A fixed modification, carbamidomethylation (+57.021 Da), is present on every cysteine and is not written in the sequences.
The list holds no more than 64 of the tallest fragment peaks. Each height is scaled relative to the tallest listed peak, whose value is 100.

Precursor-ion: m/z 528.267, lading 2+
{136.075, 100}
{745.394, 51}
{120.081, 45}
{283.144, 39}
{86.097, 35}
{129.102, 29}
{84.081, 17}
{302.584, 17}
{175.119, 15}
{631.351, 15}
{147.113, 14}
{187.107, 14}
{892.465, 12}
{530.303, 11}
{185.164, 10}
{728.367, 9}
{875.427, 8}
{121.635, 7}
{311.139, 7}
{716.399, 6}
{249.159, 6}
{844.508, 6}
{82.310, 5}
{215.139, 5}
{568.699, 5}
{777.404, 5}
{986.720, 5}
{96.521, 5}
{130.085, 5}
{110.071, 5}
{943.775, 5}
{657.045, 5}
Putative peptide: YFNTNIQR
Assignment confidence: confident
Modifications: none
Calculated mass: 1054.5196 Da
Intensity explained: 64%
Bond coverage: 5 of 7
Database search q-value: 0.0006
Observed mass: 1054.519 Da
Order taken from the database: N5-Q7
Identified fragments:
{136.075, 100} "immonium Y"
{745.394, 51} "y6"
{120.081, 45} "immonium F"
{283.144, 39} "a2"
{86.097, 35} "immonium L/I"
{129.102, 29} "?"
{84.081, 17} "?"
{302.584, 17} "?"
{175.119, 15} "y1"
{631.351, 15} "y5"
{147.113, 14} "?"
{187.107, 14} "?"
{892.465, 12} "y7"
{530.303, 11} "y4"
{185.164, 10} "?"
{728.367, 9} "y6-NH3"
{875.427, 8} "?"
{121.635, 7} "?"
{311.139, 7} "b2"
{716.399, 6} "?"
{249.159, 6} "?"
{844.508, 6} "?"
{82.310, 5} "?"
{215.139, 5} "?"
{568.699, 5} "?"
{777.404, 5} "?"
{986.720, 5} "?"
{96.521, 5} "?"
{130.085, 5} "?"
{110.071, 5} "?"
{943.775, 5} "?"
{657.045, 5} "?"

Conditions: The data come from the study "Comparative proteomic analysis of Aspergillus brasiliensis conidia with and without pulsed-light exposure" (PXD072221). This sample is of Aspergillus brasiliensis CBS 101740 origin. Sample conditions: strain: CBS 101740; material: conidia; treatment: untreated control; dose: 0 J/cm2. The digesting enzyme was trypsin. Recorded on Q Exactive HF.